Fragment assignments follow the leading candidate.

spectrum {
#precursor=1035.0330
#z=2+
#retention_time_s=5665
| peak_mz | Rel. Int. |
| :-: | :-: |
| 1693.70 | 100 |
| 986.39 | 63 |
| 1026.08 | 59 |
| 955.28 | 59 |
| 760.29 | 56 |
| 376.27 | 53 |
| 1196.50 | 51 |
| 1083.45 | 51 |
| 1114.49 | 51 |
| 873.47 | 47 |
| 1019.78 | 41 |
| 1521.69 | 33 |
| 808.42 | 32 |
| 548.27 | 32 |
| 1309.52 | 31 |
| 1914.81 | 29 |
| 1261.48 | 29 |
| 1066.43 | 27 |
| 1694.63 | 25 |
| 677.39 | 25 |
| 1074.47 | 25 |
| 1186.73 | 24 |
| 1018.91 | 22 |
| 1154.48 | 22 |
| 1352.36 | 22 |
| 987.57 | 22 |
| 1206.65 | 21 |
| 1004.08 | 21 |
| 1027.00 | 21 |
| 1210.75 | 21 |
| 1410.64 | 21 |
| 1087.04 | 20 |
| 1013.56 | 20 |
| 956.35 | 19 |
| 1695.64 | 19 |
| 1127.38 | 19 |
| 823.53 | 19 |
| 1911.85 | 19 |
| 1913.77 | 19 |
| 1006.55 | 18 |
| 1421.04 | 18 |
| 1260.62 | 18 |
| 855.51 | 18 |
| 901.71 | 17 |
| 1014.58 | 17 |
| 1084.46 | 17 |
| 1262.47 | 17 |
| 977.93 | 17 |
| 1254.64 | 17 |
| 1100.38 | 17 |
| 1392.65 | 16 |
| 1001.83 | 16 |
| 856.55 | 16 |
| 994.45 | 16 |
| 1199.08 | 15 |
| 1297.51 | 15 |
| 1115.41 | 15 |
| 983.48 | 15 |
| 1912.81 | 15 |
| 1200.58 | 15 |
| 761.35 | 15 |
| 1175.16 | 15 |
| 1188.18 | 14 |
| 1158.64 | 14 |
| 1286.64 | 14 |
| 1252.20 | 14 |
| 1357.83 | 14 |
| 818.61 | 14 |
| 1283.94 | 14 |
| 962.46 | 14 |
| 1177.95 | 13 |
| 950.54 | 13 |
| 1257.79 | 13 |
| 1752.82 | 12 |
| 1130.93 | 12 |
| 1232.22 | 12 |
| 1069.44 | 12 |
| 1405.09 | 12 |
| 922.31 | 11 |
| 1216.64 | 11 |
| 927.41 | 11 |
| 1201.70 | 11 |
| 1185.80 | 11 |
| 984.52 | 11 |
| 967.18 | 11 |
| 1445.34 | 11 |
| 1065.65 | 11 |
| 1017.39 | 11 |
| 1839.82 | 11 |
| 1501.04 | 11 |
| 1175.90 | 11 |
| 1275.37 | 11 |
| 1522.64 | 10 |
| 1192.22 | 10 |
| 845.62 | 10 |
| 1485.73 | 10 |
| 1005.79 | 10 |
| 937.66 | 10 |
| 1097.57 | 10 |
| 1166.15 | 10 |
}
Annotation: 376.27 = y1 +K[TMT6plex], 548.27 = y3 +GD, 677.39 = y4 +E, 808.42 = y5 +M, 955.28 = y6 +F, 1083.45 = y7 +Q, 1196.50 = y8 +I, 1309.52 = y9 +I, 1752.82 = y12 +SC[Nethylmaleimide]Q, 760.29 = b4, 873.47 = b5 +I, 986.39 = b6 +I, 1114.49 = b7 +Q, 1261.48 = b8 +F, 1392.65 = b9 +M, 1521.69 = b10 +E, 1693.70 = b12 +GD, 1066.43 = y7-NH3, 1097.57 = b7-NH3, 1026.08 = precursor-H2O++, 761.35 = b4 isotope, 956.35 = y6 isotope, 987.57 = b6 isotope, 1084.46 = y7 isotope, 1115.41 = b7 isotope, 1262.47 = b8 isotope, 1522.64 = b10 isotope, 1694.63 = b12 isotope
Hits:
1. [TMT6plex]-SSC[Nethylmaleimide]QIIQFMEGDK[TMT6plex] (99%)
Mods: a TMT 6/10/11-plex tag on the N-terminus, N-ethylmaleimide on C3 and a TMT 6/10/11-plex tag on K13
Monoisotopic mass: 2068.0375 Da
Intensity explained: 46%
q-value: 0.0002
Protein's organism: Mus musculus
Measured neutral mass: 2068.051 Da
Order not shown by the fragments: S2-Q4, G11-D12

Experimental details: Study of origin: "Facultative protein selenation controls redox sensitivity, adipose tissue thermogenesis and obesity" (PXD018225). The sample was obtained from Mus musculus. For digestion, trypsin was used. The spectra come from LTQ Orbitrap Velos, and fragmentation was by CID. The fragment scans are low resolution (about ±0.5 m/z).